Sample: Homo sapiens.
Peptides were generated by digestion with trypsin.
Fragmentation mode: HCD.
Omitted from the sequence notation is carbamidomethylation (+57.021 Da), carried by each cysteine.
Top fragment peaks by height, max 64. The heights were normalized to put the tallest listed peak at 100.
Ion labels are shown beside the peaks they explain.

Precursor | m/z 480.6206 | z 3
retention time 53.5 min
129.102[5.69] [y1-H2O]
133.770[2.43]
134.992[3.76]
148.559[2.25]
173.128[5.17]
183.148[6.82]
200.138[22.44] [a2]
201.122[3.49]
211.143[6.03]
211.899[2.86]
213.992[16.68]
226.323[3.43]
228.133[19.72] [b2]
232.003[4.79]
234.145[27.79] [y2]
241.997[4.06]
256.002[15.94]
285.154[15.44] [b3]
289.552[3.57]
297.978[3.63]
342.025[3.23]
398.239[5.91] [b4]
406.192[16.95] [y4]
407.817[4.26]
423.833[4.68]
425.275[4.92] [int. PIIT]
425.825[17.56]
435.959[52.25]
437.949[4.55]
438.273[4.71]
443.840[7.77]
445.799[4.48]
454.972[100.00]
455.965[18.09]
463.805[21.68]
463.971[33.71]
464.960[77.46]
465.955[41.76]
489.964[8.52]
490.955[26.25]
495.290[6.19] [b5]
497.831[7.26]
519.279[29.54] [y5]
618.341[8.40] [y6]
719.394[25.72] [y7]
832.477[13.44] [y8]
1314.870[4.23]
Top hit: NLGIPIITVLGDSK - almost certain, 99%
Mods: none; Monoisotopic mass: 1438.8395 Da; Mass error: +0.3 ppm; Explained intensity: 28%; Protein: Cytoskeleton-associated protein 5 (CKAP5, Q14008); Location: 941-954; Organism: Homo sapiens; Precursor neutral mass: 1438.840 Da; Order not shown by the fragments: N1-L2, G11-D12, S13-K14